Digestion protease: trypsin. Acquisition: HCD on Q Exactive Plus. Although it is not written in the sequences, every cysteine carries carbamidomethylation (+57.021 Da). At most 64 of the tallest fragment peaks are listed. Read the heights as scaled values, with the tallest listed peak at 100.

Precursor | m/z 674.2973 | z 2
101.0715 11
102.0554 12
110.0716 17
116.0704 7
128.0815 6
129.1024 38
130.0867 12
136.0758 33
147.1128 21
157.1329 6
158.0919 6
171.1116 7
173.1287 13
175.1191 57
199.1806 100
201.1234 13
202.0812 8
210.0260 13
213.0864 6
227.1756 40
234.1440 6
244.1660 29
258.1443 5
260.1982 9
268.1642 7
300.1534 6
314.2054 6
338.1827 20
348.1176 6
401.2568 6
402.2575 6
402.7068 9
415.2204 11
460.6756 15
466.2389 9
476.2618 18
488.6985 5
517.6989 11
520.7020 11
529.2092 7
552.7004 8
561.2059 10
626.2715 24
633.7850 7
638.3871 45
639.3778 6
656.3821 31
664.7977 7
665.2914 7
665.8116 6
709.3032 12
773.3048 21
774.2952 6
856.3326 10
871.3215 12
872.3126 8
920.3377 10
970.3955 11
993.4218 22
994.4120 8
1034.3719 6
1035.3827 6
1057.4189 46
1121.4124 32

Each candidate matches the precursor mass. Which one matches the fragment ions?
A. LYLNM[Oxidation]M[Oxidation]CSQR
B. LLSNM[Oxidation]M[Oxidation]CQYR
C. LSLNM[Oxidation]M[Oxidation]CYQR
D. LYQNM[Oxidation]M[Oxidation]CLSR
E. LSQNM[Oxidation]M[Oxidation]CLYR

Which one? B, LLSNM[Oxidation]M[Oxidation]CQYR. Matching b and y ions: 1 for A, 13 for B, 10 for C, 1 for D and 3 for E.

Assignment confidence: 99%
Peak annotations: a2 = 199.1806, y1 = 175.1191, y8-CH4SO = 1057.4189, b2 = 227.1756, imm Y = 136.0758, y8 = 1121.4124, y4 = 626.2715, y5 = 773.3048, y2 = 338.1827, y6^2+ = 460.6756, int(LS-CO) = 173.1287, int(LS) = 201.1234, y5-CH4SO = 709.3032, y7^2+ = 517.6989, imm Q = 101.0715, y8^2+ = 561.2059, y6 = 920.3377, y3 = 466.2389, int(SN) = 202.0812, y8-NH3^2+ = 552.7004, prec-H2O^2+ = 665.2914, y8-CH4SO^2+ = 529.2092, y7 iso1 = 1035.3827, y7 = 1034.3719, b3 = 314.2054, y1-NH3 = 158.0919